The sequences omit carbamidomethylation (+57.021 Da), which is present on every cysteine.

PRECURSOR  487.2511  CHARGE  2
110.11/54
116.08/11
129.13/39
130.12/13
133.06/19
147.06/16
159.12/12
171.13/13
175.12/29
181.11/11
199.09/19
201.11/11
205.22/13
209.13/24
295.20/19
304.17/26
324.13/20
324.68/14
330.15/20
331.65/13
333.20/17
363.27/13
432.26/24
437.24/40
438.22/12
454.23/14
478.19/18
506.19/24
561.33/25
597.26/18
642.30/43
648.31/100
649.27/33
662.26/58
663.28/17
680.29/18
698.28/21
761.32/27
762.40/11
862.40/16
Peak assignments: a2 at 171.13, y1 at 175.12, b2-H2O at 181.11, b2 at 199.09, y6 2+ at 331.65, y3 at 363.27, y6 at 662.26, y6 isotope at 663.28, b7-H2O at 680.29, b7 at 698.28
Proposed peptides: {"TPIPSDSTR": "98%"}
Modifications: none | Elemental formula: C40H68N12O16 | Bonds covered: 5 of 8 | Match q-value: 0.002 | From protein: Small ribosomal subunit protein uS11 (RPS14, P62263) | Species: Homo sapiens | Peptide ends: one end was not made by the enzyme

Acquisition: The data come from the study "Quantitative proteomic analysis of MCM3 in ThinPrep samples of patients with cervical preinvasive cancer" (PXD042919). Sample origin: Homo sapiens. Pilot clinical proteomics study testing whether proteins measured in residual ThinPrep cervical cytology samples (notably MCM3 and EVPL) can discriminate women with no lesion (NILM), ASC-US and low-grade lesion or worse (≥LSIL). These runs are the label-free DDA shotgun analyses of individual patient ThinPrep samples, measured in monthly batches on two Orbitrap instruments; targeted PRM was used for quantification. Sample details: material: cervical cytology cells (ThinPrep liquid-based sample); method: Orbitrap Fusion Lumos, DDA. The protease here was trypsin. Fragment tolerance: 0.5 m/z.